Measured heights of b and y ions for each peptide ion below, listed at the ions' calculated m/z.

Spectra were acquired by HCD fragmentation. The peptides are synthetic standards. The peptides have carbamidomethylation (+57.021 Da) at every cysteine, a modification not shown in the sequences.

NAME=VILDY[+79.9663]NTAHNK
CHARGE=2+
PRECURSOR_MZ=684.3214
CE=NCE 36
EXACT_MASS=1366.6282
#Product m/z, rel. int. [%], Ion
147.113, 42, y1
213.160, 100, b2
261.156, 47, y2
398.215, 73, y3
464.190, 18, y7++
469.252, 25, y4
521.703, 14, y8++
570.299, 20, y5
578.245, 36, y9++
634.787, 6, y10++
684.342, 76, y6
927.372, 38, y7
1042.399, 68, y8
1155.483, 72, y9

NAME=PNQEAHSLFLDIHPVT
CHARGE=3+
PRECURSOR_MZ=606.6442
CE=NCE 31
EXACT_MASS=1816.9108
#Product m/z, rel. int. [%], Ion
110.071, 100, imm H
120.066, 10, y1
212.103, 32, b2
219.134, 8, y2
316.187, 94, y3
339.154, 45, b6++
340.162, 13, b3
382.670, 66, b7++
439.212, 23, b8++
453.246, 20, y4
469.204, 12, b4
512.746, 17, b9++
540.241, 17, b5
566.330, 22, y5
569.288, 3, b10++
571.316, 5, y10++
626.801, 64, b11++
639.846, 4, y11++
677.300, 14, b6
681.357, 23, y6
683.344, 6, b12++
739.886, 4, y13++
751.873, 17, b13++
764.332, 8, b7
794.441, 24, y7
803.915, 7, y14++
860.936, 23, y15++
877.416, 10, b8
941.509, 27, y8
1024.485, 9, b9
1054.593, 10, y9
1137.569, 4, b10
1141.625, 13, y10
1252.596, 16, b11
1365.680, 17, b12

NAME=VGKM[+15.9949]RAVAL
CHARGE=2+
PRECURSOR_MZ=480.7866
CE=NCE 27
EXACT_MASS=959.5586
#Product m/z, rel. int. [%], Ion
132.102, 12, y1
203.139, 25, y2
330.187, 8, b6++
379.721, 83, b7++
402.742, 33, y7++
415.239, 100, b8++
431.252, 67, y8++
529.346, 4, y5
659.366, 17, b6
676.381, 25, y6
758.434, 29, b7
804.476, 4, y7
829.471, 12, b8
861.497, 12, y8

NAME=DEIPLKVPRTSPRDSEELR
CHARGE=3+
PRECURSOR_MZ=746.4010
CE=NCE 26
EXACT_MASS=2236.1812
#Product m/z, rel. int. [%], Ion
288.203, 100, y2
975.500, 100, b17++

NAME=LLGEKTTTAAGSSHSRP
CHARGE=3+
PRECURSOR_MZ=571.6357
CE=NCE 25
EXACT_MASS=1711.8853
#Product m/z, rel. int. [%], Ion
116.071, 5, y1
227.175, 29, b2
248.635, 7, y4++
292.151, 7, y5++
335.667, 10, y6++
359.204, 10, y3
364.178, 17, y7++
399.696, 20, y8++
435.215, 8, y9++
583.295, 15, y5
586.786, 20, y12++
650.834, 13, y13++
677.852, 9, b14++
727.348, 37, y7
743.866, 100, y15++
798.385, 14, y8
799.418, 14, b16++
800.408, 29, y16++
844.477, 7, b8
915.515, 10, b9

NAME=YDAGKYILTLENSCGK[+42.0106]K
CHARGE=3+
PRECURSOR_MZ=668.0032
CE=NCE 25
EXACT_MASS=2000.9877
#Product m/z, rel. int. [%], Ion
147.113, 16, y1
279.098, 30, b2
317.218, 4, y2
350.135, 4, b3
368.176, 12, y6++
374.240, 15, y3
407.156, 4, b4
432.698, 11, y7++
462.745, 8, b8++
489.240, 25, y8++
513.269, 29, b9++
534.270, 24, y4
535.251, 11, b5
539.763, 8, y9++
569.811, 11, b10++
596.306, 4, y10++
621.302, 44, y5
634.332, 16, b11++
691.354, 3, b12++
698.314, 8, b6
734.870, 13, b13++
735.345, 100, y6
811.398, 39, b7
826.937, 13, y14++
862.456, 51, y15++
864.388, 99, y7
919.969, 26, y16++
924.483, 41, b8
977.472, 37, y8
1025.530, 55, b9
1078.520, 29, y9
1138.614, 16, b10
1267.657, 4, b11

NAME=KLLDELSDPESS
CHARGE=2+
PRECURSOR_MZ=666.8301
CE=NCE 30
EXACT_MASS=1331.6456
#Product m/z, rel. int. [%], Ion
106.050, 8, y1
193.082, 53, y2
242.186, 2, b2
322.124, 2, y3
355.270, 8, b3
419.177, 36, y4
457.745, 3, b8++
470.297, 9, b4
506.271, 9, b9++
534.204, 4, y5
570.793, 3, b10++
599.340, 9, b5
614.309, 4, b11++
621.236, 2, y6
712.424, 17, b6
799.456, 12, b7
914.483, 100, b8
1011.536, 4, b9
1140.578, 35, b10
1227.610, 2, b11

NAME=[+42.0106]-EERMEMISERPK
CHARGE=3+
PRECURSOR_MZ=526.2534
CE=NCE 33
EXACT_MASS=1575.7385
#Product m/z, rel. int. [%], Ion
147.113, 8, y1
244.166, 4, y2
308.674, 7, y5++
365.216, 4, y6++
400.267, 6, y3
457.204, 9, b3
529.309, 12, y4
588.245, 9, b4
589.247, 2, b9++
616.341, 100, y5
638.829, 3, y10++
667.297, 2, b10++
703.350, 14, y11++
717.287, 68, b5
729.425, 21, y6
848.328, 46, b6
860.466, 6, y7
961.412, 2, b7

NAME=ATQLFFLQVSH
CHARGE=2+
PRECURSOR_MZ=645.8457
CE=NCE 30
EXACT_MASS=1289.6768
#Product m/z, rel. int. [%], Ion
156.077, 42, y1
173.092, 27, b2
243.109, 62, y2
301.151, 67, b3
342.177, 52, y3
414.235, 31, b4
470.236, 36, y4
561.303, 5, b5
583.320, 53, y5
730.388, 87, y6
877.457, 100, y7
990.541, 49, y8
1118.599, 11, y9